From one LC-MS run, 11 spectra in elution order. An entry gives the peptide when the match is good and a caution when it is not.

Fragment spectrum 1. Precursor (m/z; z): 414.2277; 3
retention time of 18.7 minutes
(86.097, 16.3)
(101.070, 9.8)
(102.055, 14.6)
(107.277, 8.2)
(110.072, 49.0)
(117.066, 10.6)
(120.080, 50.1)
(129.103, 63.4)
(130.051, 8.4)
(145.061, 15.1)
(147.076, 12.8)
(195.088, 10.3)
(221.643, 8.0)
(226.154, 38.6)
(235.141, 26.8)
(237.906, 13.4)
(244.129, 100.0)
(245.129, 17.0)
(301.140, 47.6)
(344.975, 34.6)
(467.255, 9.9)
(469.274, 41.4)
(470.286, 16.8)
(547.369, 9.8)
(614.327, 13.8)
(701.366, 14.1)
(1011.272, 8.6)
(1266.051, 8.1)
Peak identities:
y1: 147.076
y2: 244.129
y4: 469.274
y4 2+: 235.141
b2: 145.061
b5: 467.255
b6: 614.327
b7: 701.366
y1-NH3: 130.051
a2: 117.066
internal PK: 226.154
internal PF: 245.129
immonium Q: 101.070
immonium F: 120.080
Best candidate: SGPKPFSAPKPQ [99%]
Precursor error: +0.1 ppm
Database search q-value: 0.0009
From protein: Adenylyl cyclase-associated protein 1 (CAP1, Q01518)
Residues: 295-306

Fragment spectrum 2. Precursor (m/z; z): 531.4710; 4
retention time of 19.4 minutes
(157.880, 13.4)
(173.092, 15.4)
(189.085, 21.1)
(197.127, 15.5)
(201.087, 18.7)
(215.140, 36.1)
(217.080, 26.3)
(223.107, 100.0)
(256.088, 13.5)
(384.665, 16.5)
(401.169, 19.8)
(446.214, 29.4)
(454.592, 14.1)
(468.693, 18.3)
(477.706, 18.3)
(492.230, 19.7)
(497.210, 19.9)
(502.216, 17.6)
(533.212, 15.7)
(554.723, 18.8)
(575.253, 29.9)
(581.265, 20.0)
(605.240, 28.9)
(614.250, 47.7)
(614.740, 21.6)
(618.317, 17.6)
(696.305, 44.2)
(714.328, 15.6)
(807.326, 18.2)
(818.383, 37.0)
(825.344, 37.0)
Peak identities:
y4 2+: 223.107
y5: 502.216
y7 2+: 384.665
y9 2+: 477.706
y12 2+: 614.250
y16 2+: 807.326
b5: 581.265
b6: 696.305
b7: 825.344
y2-H2O: 189.085
y10-H2O 2+: 533.212
y12-H2O 2+: 605.240
b4-H2O: 492.230
b9-NH3 2+: 468.693
internal EA-CO: 173.092
internal EA: 201.087
Best candidate: SYKMADEAGSEADHEGTHST [90%]
Precursor error: +0.2 ppm
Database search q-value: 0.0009
From protein: Fibrinogen alpha chain (FGA, P02671)
Residues: 600-619

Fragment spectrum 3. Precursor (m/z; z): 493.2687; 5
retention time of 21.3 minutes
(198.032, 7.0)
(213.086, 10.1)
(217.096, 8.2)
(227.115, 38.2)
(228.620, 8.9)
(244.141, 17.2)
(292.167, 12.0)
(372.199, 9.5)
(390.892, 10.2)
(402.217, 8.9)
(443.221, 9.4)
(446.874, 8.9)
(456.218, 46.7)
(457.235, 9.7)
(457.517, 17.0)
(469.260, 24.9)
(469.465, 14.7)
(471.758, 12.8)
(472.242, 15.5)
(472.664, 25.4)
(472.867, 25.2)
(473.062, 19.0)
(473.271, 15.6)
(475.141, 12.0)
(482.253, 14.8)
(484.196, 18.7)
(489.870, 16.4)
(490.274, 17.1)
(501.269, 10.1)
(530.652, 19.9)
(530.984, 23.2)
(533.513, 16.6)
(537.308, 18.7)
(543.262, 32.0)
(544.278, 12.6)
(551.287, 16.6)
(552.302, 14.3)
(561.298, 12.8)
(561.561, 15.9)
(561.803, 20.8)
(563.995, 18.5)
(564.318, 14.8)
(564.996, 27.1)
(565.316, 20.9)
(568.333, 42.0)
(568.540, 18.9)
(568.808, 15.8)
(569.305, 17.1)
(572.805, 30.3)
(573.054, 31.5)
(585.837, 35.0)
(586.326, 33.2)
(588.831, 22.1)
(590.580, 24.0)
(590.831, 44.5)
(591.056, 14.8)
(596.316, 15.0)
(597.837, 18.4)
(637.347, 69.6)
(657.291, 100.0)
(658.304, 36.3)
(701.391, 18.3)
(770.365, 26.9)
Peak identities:
y7 2+: 402.217
y10 2+: 588.831
y11 2+: 637.347
y12 2+: 701.391
y14 3+: 564.996
b2: 244.141
b4: 456.218
b5: 543.262
b6: 657.291
b7: 770.365
y6-NH3: 658.304
b2-NH3: 227.115
b10-H2O 2+: 586.326
precursor-NH3 5+: 489.870
Best candidate: SRPDSNIYKKPPIYKQRESVG [90%]
Precursor error: -0.3 ppm
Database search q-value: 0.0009
From protein: Dematin (DMTN, Q08495)
Residues: 134-154

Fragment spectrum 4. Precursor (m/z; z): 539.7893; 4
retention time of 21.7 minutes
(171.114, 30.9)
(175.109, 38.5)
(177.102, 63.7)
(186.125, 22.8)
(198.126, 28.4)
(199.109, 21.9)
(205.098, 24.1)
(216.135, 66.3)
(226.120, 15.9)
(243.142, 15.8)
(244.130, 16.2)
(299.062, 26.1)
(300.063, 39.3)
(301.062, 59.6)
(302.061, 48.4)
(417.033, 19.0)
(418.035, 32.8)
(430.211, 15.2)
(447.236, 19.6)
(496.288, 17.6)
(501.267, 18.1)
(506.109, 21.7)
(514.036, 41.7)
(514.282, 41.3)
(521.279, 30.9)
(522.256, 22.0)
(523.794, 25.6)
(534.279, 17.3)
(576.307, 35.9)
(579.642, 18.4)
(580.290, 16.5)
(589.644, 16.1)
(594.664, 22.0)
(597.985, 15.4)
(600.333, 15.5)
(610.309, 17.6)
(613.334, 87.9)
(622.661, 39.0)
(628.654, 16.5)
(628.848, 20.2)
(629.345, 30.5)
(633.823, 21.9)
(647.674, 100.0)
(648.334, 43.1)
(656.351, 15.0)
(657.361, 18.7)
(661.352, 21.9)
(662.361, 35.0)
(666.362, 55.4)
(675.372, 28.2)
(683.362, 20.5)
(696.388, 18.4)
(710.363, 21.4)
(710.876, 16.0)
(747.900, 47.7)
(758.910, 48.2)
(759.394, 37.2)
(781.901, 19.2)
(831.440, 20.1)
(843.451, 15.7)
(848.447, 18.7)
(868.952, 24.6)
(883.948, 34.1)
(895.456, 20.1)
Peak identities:
y2: 175.109
y6: 576.307
y7: 675.372
y10 2+: 523.794
y13 2+: 666.362
y14 2+: 747.900
y17 2+: 868.952
y17 3+: 579.642
y19 3+: 647.674
b2: 216.135
b7: 662.361
b16 2+: 848.447
b19 3+: 661.352
y7-H2O: 657.361
y12-H2O 2+: 628.848
y12-NH3 2+: 629.345
y16-H2O 2+: 831.440
b2-H2O: 198.126
b2-NH3: 199.109
Best candidate: SKGFGGKYGIDKDKVDKSAVG [90%]
Precursor error: +0.4 ppm
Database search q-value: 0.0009
From protein: Src substrate cortactin (CTTN, Q14247)
Residues: 192-212

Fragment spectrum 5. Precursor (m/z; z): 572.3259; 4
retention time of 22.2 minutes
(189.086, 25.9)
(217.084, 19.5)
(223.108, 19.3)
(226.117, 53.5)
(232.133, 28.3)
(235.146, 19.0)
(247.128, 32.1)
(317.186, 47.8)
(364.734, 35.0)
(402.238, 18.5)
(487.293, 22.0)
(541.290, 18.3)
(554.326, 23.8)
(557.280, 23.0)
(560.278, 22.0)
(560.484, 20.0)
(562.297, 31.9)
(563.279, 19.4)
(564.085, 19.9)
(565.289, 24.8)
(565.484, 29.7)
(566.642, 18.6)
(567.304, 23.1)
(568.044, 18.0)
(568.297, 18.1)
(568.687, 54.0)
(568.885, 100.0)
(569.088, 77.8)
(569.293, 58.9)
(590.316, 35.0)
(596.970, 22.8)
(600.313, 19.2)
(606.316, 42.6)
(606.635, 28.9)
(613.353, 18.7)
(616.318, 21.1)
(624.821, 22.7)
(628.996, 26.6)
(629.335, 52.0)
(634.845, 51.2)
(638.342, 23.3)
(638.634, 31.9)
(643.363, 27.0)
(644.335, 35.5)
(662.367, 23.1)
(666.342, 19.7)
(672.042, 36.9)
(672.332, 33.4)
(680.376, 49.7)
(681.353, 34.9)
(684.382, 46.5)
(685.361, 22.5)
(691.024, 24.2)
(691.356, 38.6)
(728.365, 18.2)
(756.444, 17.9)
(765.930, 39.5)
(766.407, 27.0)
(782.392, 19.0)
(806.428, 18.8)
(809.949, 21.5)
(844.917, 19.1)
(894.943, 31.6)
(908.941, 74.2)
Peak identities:
y13 2+: 634.845
y14 2+: 684.382
y15 2+: 765.930
b4: 487.293
b4-H2O 2+: 235.146
Best candidate: KTKEGVLYVGSKTKEGVVHGVA [60%]

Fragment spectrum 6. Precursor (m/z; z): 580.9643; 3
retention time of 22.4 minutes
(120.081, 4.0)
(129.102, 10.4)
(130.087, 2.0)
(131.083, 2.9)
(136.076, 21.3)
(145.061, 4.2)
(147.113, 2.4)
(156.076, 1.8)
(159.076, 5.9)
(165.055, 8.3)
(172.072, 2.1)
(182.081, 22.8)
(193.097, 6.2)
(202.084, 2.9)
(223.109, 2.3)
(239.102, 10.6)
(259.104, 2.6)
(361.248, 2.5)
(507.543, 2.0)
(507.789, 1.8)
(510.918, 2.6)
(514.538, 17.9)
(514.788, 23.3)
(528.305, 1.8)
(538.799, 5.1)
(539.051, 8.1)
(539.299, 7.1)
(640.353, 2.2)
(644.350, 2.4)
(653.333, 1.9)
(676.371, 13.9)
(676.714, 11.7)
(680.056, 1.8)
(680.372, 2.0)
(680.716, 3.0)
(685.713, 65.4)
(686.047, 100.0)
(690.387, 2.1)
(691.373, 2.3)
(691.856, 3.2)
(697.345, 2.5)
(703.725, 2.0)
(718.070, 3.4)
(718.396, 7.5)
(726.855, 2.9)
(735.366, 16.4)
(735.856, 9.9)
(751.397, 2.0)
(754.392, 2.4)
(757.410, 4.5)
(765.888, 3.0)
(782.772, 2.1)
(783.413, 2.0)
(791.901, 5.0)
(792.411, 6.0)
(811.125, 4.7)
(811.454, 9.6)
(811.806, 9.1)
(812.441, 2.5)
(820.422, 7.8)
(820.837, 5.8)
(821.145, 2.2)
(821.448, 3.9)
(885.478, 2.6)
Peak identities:
y1: 147.113
y3: 361.248
y6: 754.392
y11 2+: 691.856
y12 2+: 735.366
y13 2+: 791.901
y14 2+: 820.422
b2: 159.076
y1-H2O: 129.102
y1-NH3: 130.087
y12-NH3 2+: 726.855
a2: 131.083
immonium Y: 136.076
Best candidate: TGLSTRNQETYETLK [90%]
Precursor error: +1.2 ppm
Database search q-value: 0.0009
From protein: High affinity immunoglobulin epsilon receptor subunit gamma (FCER1G, P30273)
Residues: 66-80

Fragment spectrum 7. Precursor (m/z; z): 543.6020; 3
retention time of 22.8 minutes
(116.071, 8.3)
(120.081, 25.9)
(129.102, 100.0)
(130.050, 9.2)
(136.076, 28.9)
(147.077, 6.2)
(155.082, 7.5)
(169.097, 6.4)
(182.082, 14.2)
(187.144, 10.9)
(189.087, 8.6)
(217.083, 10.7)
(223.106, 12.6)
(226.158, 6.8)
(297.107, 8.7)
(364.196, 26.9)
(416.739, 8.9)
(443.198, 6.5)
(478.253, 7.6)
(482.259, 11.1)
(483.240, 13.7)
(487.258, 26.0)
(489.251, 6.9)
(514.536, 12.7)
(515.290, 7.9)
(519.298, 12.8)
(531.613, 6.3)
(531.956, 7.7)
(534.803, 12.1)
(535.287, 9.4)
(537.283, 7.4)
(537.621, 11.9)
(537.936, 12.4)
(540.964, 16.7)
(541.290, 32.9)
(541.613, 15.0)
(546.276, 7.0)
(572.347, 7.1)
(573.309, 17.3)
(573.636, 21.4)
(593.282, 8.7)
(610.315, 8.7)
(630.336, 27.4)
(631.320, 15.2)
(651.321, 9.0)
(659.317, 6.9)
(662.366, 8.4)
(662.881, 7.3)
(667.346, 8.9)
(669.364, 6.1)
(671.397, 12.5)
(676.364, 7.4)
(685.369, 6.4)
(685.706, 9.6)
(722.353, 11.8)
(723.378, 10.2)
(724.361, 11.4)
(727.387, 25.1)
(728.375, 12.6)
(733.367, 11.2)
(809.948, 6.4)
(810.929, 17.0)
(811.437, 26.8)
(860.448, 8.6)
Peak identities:
y1: 182.082
y2: 297.107
b4: 482.259
b5: 610.315
b7: 860.448
b12 2+: 724.361
b5-NH3: 593.282
immonium Y: 136.076
Best candidate: (pyro)-QEKLQLHESQKDY [90%]
Precursor error: -0.0 ppm
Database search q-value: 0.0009
From protein: Src substrate cortactin (CTTN, Q14247)
Residues: 253-265

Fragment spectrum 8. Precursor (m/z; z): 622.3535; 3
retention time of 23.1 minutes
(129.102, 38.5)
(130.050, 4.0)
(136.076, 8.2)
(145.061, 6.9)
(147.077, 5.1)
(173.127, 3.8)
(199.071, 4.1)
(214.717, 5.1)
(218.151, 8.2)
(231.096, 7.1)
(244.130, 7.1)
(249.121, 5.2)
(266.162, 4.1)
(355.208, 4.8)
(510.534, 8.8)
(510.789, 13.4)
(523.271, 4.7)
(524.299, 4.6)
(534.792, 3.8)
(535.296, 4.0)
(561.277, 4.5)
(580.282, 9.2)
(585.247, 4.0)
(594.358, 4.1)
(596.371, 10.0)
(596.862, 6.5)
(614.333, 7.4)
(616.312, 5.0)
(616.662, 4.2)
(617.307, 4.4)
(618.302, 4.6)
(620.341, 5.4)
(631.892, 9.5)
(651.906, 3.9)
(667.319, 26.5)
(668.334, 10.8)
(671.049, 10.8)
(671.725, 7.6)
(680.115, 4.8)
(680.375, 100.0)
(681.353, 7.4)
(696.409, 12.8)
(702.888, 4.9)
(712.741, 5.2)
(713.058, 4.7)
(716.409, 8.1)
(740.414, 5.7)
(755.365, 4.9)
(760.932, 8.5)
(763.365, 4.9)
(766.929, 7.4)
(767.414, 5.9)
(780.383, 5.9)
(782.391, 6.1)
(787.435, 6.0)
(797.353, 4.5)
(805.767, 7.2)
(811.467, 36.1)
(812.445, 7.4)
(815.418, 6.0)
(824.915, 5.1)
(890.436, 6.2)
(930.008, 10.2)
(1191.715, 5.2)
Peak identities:
y2: 218.151
y3: 355.208
y11 2+: 596.371
y12 2+: 631.892
y13 2+: 696.409
y14 2+: 760.932
y15 2+: 811.467
b2: 145.061
b3: 244.130
b6-H2O: 585.247
Best candidate: SGVTEEAPLKLSKAVHKA [90%]
Precursor error: -1.7 ppm
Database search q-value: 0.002
From protein: Alpha-1-antitrypsin (SERPINA1, P01009)
Residues: 343-360

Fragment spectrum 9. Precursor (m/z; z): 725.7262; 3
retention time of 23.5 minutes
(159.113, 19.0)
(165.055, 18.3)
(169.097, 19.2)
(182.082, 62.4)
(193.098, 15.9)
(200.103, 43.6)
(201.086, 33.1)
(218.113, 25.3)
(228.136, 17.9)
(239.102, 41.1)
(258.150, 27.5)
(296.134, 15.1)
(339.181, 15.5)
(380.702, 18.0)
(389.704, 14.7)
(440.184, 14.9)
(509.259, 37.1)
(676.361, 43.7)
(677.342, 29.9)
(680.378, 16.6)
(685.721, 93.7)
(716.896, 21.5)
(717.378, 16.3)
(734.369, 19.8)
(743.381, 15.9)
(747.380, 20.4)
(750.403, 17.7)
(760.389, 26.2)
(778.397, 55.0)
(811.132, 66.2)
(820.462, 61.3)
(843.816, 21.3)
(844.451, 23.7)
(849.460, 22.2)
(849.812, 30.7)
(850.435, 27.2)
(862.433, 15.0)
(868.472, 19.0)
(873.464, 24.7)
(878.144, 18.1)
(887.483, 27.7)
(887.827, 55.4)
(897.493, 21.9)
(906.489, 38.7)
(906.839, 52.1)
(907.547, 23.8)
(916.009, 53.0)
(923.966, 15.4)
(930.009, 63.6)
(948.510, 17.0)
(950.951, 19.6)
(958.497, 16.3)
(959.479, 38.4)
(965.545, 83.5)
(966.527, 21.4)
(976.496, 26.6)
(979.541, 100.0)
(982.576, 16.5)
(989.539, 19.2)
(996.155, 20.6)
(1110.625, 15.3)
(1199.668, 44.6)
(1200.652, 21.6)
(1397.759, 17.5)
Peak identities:
y2: 218.113
y9: 989.539
y11: 1199.668
y13: 1397.759
b4: 509.259
b6: 677.342
b6 2+: 339.181
b7: 778.397
b7 2+: 389.704
b9: 976.496
b16 2+: 873.464
b17 2+: 930.009
b18 2+: 979.541
y2-H2O: 200.103
y2-NH3: 201.086
y8-NH3: 844.451
b7-H2O: 760.389
b7-H2O 2+: 380.702
b9-H2O: 958.497
b9-NH3: 959.479
a7: 750.403
Best candidate: RHSQPATPTPLQSRTSIVQA [90%]
Precursor error: +0.5 ppm
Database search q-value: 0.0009
From protein: PDZ and LIM domain protein 7 (PDLIM7, Q9NR12)
Residues: 245-264

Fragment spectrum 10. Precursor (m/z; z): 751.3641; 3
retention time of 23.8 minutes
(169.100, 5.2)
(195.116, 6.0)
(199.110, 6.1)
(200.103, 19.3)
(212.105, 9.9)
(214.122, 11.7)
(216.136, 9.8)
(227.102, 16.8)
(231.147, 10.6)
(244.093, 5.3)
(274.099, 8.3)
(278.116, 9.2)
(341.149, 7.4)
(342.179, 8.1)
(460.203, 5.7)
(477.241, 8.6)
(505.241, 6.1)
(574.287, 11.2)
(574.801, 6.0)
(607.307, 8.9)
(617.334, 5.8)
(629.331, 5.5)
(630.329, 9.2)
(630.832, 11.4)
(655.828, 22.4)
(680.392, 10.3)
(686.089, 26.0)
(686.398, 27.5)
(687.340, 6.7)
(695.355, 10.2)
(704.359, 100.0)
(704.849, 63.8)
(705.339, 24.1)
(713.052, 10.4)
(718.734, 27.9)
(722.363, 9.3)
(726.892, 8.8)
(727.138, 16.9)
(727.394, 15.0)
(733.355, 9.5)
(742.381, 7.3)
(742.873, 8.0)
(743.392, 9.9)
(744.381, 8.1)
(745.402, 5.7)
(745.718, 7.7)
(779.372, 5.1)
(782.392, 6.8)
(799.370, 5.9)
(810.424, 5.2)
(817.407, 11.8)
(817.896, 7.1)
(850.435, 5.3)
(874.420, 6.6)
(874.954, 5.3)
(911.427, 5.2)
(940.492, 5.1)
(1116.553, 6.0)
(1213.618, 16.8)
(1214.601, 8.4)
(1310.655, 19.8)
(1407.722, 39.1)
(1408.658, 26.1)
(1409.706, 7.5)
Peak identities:
y9: 1116.553
y10: 1213.618
y10 2+: 607.307
y11: 1310.655
y11 2+: 655.828
y12: 1407.722
y12 2+: 704.359
y14 2+: 817.407
y15 2+: 874.420
b3: 214.122
b4: 342.179
b5: 505.241
b13 2+: 695.355
internal NPE: 341.149
Best candidate: AAAQYNPEPPPPRTHYSNIE [90%]
Precursor error: +2.1 ppm
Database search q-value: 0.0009
From protein: Calpain small subunit 1 (CAPNS1, P04632)
Residues: 72-91

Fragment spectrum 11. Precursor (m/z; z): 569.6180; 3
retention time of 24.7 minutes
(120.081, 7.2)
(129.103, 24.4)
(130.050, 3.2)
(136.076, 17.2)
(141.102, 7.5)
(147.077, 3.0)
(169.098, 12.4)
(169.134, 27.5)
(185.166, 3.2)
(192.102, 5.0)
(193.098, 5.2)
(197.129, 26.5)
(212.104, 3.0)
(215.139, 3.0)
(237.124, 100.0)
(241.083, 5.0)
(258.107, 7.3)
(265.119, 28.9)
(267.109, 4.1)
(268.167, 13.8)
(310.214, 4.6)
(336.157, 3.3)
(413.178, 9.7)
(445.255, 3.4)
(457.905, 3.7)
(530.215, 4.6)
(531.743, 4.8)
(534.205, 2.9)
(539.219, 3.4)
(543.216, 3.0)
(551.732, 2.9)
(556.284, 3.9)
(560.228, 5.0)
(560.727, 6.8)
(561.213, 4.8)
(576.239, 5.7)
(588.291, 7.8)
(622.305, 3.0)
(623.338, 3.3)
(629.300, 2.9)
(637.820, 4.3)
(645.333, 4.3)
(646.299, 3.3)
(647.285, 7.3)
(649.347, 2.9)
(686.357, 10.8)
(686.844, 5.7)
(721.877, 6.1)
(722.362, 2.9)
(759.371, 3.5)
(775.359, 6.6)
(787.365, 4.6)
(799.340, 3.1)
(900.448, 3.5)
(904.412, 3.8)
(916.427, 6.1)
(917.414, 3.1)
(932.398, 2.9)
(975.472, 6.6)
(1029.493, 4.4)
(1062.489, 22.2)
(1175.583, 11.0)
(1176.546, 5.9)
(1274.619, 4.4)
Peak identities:
y1: 147.077
y3: 413.178
y4: 576.239
y5: 647.285
y6: 775.359
y7: 904.412
y8: 975.472
y9: 1062.489
y9 2+: 531.743
y10: 1175.583
y10 2+: 588.291
y11: 1274.619
y11 2+: 637.820
y12 2+: 686.357
y12 3+: 457.905
y13 2+: 721.877
b2: 265.119
b3: 336.157
y1-NH3: 130.050
y2-H2O: 258.107
y11-NH3 2+: 629.300
a2: 237.124
internal AP-CO: 141.102
internal AP: 169.098
internal PV-CO: 169.134
internal PV: 197.129
internal HE: 267.109
internal APV: 268.167
internal PVI: 310.214
immonium Y: 136.076
Best candidate: TYAPVISAEKAYHEQ [99%]
Precursor error: +0.6 ppm
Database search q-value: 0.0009

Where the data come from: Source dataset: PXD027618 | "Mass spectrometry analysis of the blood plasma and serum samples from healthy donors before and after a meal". The material is from Homo sapiens. The peptides were not produced by a protease digestion step. Instrument = Q Exactive HF.